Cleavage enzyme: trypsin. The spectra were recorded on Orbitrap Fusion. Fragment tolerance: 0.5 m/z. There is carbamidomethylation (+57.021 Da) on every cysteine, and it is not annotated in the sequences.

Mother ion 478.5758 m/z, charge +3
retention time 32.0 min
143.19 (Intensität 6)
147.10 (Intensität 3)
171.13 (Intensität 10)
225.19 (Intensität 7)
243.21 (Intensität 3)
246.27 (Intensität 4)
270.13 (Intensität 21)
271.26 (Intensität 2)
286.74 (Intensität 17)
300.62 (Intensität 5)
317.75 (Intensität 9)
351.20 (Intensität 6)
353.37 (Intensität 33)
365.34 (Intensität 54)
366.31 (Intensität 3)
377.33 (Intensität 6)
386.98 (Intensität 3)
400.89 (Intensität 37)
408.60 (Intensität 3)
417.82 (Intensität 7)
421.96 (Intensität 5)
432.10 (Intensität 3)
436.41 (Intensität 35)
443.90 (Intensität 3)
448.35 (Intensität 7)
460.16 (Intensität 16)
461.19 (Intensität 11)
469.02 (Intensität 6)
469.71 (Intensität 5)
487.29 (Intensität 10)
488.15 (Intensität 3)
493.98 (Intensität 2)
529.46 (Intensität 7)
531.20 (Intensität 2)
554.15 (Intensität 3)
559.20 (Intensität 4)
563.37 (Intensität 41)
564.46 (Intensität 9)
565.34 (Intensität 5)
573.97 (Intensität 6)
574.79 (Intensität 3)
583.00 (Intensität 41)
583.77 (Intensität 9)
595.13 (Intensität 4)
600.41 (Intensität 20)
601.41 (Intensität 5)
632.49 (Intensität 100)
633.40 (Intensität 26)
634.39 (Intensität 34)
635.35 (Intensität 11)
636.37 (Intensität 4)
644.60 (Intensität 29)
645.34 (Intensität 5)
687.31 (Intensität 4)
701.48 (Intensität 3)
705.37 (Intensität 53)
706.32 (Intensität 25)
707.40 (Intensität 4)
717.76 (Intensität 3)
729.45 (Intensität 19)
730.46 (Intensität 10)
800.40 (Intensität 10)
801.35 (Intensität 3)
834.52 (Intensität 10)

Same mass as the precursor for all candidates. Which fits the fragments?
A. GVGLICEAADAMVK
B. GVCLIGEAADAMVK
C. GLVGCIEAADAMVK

GLVGCIEAADAMVK, option C. Matching b and y ions: 15 for A, 15 for B and 20 for C.

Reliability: firm
Explained peaks:
y12^2 632.49
b7^2 365.34
y7 705.37
y5 563.37
y11^2 583.00
b8^2 400.89
b9^2 436.41
y6 634.39
y7^2 353.37
b13^2 644.60
y7 iso1 706.32
b3 270.13
b6 600.41
b7 729.45
y6 iso1 635.35
b7 iso1 730.46
y8 834.52
b2 171.13
b5 487.29
b8 800.40
y6^2 317.75
y5 iso1 564.46
y4 448.35
y8^2 417.82
a2 143.19
y3 377.33
b6 iso1 601.41
y2 246.27
y1 147.10
b5 iso1 488.15
b8 iso1 801.35